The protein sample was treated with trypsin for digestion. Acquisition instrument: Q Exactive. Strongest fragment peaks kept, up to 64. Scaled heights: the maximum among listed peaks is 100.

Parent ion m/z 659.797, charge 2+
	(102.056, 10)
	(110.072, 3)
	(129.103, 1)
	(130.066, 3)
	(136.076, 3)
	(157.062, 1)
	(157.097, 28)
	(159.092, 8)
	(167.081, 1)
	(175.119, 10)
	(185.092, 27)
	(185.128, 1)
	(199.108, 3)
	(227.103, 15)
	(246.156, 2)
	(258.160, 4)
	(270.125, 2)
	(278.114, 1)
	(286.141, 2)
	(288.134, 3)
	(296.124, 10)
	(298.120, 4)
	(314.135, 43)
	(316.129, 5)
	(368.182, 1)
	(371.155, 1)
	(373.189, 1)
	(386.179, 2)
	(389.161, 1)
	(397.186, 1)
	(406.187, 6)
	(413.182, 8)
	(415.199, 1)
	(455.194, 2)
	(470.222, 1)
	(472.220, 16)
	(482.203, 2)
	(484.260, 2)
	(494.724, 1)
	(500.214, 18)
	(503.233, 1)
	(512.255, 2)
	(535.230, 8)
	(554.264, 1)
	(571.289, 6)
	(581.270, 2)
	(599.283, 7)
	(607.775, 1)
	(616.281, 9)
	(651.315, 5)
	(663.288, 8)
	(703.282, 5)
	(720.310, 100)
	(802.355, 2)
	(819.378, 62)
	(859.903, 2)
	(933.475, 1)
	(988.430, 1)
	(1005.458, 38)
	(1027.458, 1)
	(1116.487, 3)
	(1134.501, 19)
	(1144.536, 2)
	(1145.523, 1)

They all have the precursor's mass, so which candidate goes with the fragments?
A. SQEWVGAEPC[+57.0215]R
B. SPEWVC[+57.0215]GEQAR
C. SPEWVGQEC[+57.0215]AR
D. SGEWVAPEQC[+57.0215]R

Chosen: C (SPEWVGQEC[+57.0215]AR). b and y ions with a match: 2 for A, 12 for B, 15 for C and 2 for D.

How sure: 99%
Ions assigned: 720.310 = y6, 819.378 = y7, 314.135 = b3, 1005.458 = y8, 157.097 = a2, 185.092 = b2, 1134.501 = y9, 500.214 = b4, 472.220 = a4, 227.103 = int PE, 102.056 = immonium E, 296.124 = b3-18, 175.119 = y1, 616.281 = y10^2+, 413.182 = int PEW, 663.288 = y5, 535.230 = y4, 159.092 = immonium W, 599.283 = b5, 406.187 = y3, 571.289 = a5, 316.129 = int EW, 703.282 = y6-17, 298.120 = int EW-18, 199.108 = int PE-28, 288.134 = int EW-28, 1116.487 = y9-18, 482.203 = b4-18, 286.141 = a3, 512.255 = int PEWV, 246.156 = y2, 802.355 = y7-17, 581.270 = b5-18, 397.186 = int EWV-18, 988.430 = y8-17, 503.233 = y8^2+, 167.081 = b2-18, 415.199 = int EWV, 494.724 = y8-17^2+, 389.161 = y3-17